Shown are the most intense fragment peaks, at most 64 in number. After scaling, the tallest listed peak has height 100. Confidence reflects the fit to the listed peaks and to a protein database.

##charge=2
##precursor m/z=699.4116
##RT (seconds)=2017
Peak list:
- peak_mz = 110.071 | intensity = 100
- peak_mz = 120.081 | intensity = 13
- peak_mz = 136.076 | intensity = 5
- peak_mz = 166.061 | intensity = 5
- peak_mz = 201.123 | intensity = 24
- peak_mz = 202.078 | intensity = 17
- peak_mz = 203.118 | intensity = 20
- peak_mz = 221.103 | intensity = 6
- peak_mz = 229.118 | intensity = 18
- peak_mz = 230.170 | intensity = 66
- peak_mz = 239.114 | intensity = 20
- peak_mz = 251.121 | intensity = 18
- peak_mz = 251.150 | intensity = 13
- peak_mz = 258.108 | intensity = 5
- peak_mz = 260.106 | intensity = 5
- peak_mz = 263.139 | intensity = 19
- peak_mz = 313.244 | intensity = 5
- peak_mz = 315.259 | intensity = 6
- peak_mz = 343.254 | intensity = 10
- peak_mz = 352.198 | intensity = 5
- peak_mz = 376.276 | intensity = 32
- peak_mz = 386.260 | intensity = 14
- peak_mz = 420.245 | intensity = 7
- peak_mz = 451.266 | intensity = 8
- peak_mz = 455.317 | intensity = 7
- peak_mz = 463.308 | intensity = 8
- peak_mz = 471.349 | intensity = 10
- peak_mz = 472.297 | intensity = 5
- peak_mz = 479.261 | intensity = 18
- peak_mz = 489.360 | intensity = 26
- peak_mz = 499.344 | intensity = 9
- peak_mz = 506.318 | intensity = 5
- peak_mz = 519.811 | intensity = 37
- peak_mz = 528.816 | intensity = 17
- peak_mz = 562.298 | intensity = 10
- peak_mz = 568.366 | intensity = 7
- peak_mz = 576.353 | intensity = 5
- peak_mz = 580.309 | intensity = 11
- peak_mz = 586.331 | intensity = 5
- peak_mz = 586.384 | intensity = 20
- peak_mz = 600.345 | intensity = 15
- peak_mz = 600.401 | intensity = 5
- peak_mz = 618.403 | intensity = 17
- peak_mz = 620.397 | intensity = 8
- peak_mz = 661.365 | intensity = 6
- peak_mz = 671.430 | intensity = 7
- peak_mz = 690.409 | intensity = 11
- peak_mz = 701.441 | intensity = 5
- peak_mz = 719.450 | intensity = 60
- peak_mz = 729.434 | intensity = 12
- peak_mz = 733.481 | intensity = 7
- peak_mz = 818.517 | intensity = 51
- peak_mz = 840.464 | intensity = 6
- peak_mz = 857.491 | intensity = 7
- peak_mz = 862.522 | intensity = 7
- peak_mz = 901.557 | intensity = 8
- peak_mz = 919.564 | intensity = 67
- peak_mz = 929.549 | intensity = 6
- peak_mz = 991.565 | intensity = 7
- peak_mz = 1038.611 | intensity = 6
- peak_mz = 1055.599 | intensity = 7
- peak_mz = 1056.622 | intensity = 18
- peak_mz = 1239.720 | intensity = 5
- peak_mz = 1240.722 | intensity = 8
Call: DIIHTVTELK(tmt) (secure)
Mods: a TMT 6/10/11-plex tag on K10 | Precursor mass error: -3.0 ppm | Matched intensity: 68% | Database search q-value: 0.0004 | Observed mass: 1396.809 Da | Residues whose order the peaks leave open: D1-I2
Peak identities:
110.07 → H immonium
201.12 → a2
221.10 → internal HT-H2O
229.12 → b2
230.17 → cleaved tag
239.11 → internal HT
251.15 → internal IH
352.20 → internal IHT
376.28 → y1
451.27 → a4
471.35 → y2-H2O
479.26 → b4
489.36 → y2
519.81 → y7-H2O(2+)
528.82 → y7(2+)
562.30 → b5-H2O
576.35 → y8-H2O(2+)
580.31 → b5
618.40 → y3
661.37 → b6-H2O
690.41 → p-H2O(2+)
701.44 → y4-H2O
719.45 → y4
818.52 → y5
901.56 → y6-H2O
919.56 → y6
1038.61 → y7-H2O
1056.62 → y7

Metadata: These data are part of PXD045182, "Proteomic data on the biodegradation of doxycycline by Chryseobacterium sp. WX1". The sample was obtained from Chryseobacterium sp. P567. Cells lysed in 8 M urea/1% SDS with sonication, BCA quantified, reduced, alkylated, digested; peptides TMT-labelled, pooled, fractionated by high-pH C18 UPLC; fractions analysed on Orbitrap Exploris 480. Conditions of this sample: strain: WX1; material: cells; time: 24 h; medium: doxycycline degradation medium. For digestion, trypsin was used. Instrument used: Orbitrap Exploris 480. Fragmentation used: HCD.